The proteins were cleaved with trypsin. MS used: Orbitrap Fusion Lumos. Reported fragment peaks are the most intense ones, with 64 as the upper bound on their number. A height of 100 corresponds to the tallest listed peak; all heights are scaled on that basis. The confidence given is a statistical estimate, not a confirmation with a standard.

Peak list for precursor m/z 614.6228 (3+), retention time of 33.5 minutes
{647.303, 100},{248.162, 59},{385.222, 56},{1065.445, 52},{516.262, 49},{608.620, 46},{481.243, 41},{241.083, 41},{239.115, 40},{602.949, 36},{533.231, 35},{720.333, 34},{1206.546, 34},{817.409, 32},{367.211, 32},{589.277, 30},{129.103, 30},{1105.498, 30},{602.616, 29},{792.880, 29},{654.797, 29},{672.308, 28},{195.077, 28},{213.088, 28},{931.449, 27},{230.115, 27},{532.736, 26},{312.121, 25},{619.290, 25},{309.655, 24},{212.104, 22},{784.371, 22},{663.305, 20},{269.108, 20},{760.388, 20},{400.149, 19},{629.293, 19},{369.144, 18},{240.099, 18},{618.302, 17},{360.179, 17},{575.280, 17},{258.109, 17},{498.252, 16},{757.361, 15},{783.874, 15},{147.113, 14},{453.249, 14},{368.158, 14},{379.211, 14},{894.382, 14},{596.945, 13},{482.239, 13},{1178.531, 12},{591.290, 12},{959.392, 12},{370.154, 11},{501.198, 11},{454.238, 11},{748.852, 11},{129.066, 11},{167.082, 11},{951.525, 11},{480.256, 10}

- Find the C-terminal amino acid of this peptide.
  Residue: lysine (K).

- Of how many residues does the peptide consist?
  The peptide has 16 residues.

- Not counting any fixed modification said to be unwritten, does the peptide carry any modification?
  Yes, this peptide carries propionamide on C8.

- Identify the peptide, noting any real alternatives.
  QEAGIHTC[Propionamide]NGLMMHTK (secure)

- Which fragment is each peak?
  * 647.303 = y5
* 248.162 = y2
* 385.222 = y3
* 1065.445 = b10-NH3
* 516.262 = y4
* 608.620 = prec-H2O 3+
* 481.243 = b5-H2O
* 241.083 = b2-NH3
* 239.115 = internal-HT
* 533.231 = b10-NH3 2+
* 720.333 = b7-NH3
* 1206.546 = y10
* 817.409 = y7
* 367.211 = y3-H2O
* 589.277 = b11-H2O 2+
* 129.103 = y1-H2O
* 1105.498 = y9
* 792.880 = y14 2+
* 654.797 = b12-H2O 2+
* 672.308 = y11 2+
* 931.449 = y8
* 230.115 = a2
* 532.736 = b10-H2O 2+
* 312.121 = b3-NH3
* 619.290 = b6-NH3
* 309.655 = b6-H2O 2+
* 784.371 = y14-NH3 2+
* 663.305 = y11-H2O 2+
* 269.108 = internal-MH
* 760.388 = y6
* 400.149 = internal-MMH
* 629.293 = y5-H2O
* 369.144 = b4-NH3
* 240.099 = b2-H2O
* 618.302 = b6-H2O
* 360.179 = b7-H2O 2+
* 258.109 = b2
* 498.252 = y4-H2O
* 757.361 = y13 2+
* 783.874 = y14-H2O 2+
* 147.113 = y1
* 368.158 = b4-H2O
* 379.211 = internal-AGIH
* 894.382 = b8-NH3
* 1178.531 = b11-NH3
* 370.154 = internal-MHT
* 501.198 = internal-MMHT
* 748.852 = y13-NH3 2+
* 129.066 = internal-AG